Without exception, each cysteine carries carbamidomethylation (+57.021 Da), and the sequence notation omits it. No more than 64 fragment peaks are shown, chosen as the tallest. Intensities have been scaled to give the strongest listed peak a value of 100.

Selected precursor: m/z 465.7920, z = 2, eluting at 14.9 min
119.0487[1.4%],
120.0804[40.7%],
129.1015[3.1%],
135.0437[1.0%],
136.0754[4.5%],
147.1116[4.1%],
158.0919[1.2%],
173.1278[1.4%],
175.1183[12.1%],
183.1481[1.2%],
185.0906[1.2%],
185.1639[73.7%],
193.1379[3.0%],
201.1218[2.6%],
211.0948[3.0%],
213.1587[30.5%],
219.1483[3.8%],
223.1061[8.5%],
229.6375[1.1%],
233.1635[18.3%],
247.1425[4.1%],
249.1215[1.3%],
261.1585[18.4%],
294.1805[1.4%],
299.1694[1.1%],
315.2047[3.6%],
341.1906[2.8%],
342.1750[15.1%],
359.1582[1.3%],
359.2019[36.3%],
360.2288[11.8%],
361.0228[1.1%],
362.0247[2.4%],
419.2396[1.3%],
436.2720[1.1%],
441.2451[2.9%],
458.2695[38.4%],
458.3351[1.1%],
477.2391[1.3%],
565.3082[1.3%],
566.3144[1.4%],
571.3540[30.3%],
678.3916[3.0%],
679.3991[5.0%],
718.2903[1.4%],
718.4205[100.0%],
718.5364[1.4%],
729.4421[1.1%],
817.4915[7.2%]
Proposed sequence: LVFLVPSR
Certainty: 99%
Calculated mass: 929.5698 Da
Bond coverage: 6 of 7
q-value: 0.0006
Source protein: Tr-type G domain-containing protein (DDB_G0276121, Q75JG3)
Protein positions: 546-553
Measured neutral mass: 929.569 Da
Annotation:
imm F: 120.0804
y1-NH3: 158.0919
y1: 175.1183
int. PS: 185.0906
a2: 185.1639
b2: 213.1587
int. VF-CO: 219.1483
y4++: 229.6375
int. FL-CO: 233.1635
int. VF: 247.1425
int. FL: 261.1585
y3-H2O: 341.1906
y3-NH3: 342.1750
y3: 359.2019
b3: 360.2288
y4-NH3: 441.2451
y4: 458.2695
y5: 571.3540
y6: 718.4205
y7: 817.4915

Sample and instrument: The study covers Dictyostelium discoideum and Salmonella enterica subsp. enterica serovar Typhimurium str. 14028S. Experimental condition: fraction: gel slice 4. Protease: trypsin. The peptide ions were fragmented by HCD; the mass spectrometer was Q Exactive.